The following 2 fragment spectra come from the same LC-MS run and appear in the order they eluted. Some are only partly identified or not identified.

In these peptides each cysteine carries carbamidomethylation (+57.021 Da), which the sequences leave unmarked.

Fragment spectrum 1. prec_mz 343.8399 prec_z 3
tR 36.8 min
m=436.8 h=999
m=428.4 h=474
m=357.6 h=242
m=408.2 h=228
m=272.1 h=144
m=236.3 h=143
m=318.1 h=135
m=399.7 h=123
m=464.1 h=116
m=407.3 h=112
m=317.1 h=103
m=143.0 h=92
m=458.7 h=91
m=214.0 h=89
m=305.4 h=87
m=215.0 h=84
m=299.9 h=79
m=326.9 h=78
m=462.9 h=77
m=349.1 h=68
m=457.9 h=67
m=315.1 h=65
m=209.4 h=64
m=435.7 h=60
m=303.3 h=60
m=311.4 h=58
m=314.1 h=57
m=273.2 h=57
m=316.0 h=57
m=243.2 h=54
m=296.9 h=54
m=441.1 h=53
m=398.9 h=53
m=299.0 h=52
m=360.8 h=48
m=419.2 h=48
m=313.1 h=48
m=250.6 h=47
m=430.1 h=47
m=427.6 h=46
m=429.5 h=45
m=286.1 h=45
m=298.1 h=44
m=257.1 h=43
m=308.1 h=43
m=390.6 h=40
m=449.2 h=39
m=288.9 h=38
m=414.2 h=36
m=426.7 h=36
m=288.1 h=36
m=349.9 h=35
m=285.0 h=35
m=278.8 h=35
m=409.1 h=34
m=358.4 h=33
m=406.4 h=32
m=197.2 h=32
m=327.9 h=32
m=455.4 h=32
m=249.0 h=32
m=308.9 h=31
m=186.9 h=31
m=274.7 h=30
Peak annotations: none
First choice: no peptide assigned

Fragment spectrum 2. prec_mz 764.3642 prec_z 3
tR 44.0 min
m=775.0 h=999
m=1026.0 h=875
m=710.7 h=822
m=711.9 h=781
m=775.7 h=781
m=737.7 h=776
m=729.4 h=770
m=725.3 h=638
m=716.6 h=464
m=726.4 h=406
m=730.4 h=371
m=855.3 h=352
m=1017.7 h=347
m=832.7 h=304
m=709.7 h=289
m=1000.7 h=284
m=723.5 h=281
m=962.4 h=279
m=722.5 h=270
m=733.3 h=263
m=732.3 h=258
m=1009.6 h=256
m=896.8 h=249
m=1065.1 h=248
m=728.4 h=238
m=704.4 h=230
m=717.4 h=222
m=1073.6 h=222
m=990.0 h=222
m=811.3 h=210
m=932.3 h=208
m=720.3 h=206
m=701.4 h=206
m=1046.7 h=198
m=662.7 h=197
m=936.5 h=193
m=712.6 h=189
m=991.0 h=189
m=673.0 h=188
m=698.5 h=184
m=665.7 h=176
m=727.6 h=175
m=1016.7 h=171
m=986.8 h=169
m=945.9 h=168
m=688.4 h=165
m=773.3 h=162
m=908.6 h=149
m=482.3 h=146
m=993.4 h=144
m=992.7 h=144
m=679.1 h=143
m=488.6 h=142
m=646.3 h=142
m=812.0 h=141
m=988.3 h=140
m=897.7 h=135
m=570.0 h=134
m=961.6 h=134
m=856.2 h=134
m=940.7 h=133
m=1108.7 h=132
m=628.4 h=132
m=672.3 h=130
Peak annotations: none
First choice: not identified

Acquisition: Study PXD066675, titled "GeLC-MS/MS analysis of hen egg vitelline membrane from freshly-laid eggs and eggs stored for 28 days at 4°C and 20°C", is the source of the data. The sample originates from Gallus gallus. Sample conditions: strain: Lohmann Tradition laying hens; material: egg vitelline membrane; time: 28 days storage; treatment: storage at 4 °C. Protease for the digest: trypsin. The data come from LTQ Orbitrap Velos. Expect fragment mass errors of up to 0.5 m/z.